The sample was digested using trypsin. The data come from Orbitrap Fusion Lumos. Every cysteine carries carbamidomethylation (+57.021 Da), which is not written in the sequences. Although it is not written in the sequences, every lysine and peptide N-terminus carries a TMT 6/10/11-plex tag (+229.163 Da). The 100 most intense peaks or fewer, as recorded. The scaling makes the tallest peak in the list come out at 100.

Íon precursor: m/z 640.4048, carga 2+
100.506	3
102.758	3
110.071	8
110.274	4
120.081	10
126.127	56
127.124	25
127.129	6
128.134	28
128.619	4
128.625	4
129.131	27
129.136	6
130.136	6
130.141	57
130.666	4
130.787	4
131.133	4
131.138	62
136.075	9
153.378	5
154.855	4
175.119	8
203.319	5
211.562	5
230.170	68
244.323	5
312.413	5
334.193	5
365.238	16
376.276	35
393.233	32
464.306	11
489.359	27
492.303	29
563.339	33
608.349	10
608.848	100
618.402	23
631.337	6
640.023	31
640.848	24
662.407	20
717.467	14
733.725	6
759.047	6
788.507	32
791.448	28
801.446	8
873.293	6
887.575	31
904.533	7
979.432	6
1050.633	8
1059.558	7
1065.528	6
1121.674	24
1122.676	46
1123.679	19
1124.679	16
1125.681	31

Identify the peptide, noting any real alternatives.
YVAVELK
Chance of being right: 0.99

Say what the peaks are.
y1+ at 376.276, y2+ at 489.359, y3+ at 618.402, y4+ at 717.467, y5+ at 788.507, y6+ at 887.575, b1+ at 393.233, b2+ at 492.303, b3+ at 563.339, b4+ at 662.407, b5+ at 791.448, b6+ at 904.533, a1+ at 365.238, a2+ at 464.306, imm. Y at 136.075, whole tag at 230.170, reporter ion at 126.127, reporter ion at 127.124, reporter ion at 127.129, reporter ion at 128.134, reporter ion at 129.131, reporter ion at 129.136, reporter ion at 130.136, reporter ion at 130.141, reporter ion at 131.133, reporter ion at 131.138

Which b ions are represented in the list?
b1, b2, b3, b4, b5 and b6.

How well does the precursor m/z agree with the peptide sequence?
Calculated m/z: 640.4049; error: -0.2 ppm.

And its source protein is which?
Protein canopy homolog 3 (CNPY3, A0ABI8AFZ5), residues 58 to 64.